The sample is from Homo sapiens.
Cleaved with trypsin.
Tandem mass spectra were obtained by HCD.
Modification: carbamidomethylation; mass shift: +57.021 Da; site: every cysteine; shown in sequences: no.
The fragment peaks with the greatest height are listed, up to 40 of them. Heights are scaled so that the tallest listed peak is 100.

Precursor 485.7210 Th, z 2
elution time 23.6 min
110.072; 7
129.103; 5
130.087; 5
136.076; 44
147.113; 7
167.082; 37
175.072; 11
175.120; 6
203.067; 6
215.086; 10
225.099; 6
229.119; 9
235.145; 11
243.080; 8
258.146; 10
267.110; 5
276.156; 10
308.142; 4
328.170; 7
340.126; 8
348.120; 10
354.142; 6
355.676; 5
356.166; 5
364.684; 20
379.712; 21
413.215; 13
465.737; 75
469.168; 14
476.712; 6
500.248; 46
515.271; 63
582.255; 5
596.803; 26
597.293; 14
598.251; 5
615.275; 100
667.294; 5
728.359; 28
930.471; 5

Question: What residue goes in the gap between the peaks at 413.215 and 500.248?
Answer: The two peaks differ by 87.033; this matches serine (S), residue mass 87.032.

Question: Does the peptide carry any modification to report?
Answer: Yes, modified as follows: cyclisation to pyroglutamate on the N-terminus.

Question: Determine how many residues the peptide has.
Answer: Its length is 8 residues.

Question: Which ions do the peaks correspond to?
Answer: 147.113 = y1 +K; 276.156 = y2 +E; 413.215 = y3 +H; 500.248 = y4 +S; 615.275 = y5 +D; 308.142 = y5 2+; 728.359 = y6 +I; 364.684 = y6 2+; 243.080 = b2 +[-17.0265]-QM; 356.166 = b3 +I; 129.103 = y1-H2O; 130.087 = y1-NH3; 258.146 = y2-H2O; 598.251 = y5-NH3; 355.676 = y6-H2O 2+; 215.086 = a2; 328.170 = a3; 476.712 = precursor-H2O 2+; 175.072 = internal DS-CO; 203.067 = internal DS; 225.099 = internal SH; 229.119 = internal ID; 267.110 = internal HE; 340.126 = internal DSH; 354.142 = internal SHE; 469.168 = internal DSHE; 110.072 = H immonium

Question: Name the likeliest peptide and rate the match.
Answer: [-17.0265]-QMIDSHEK 0.99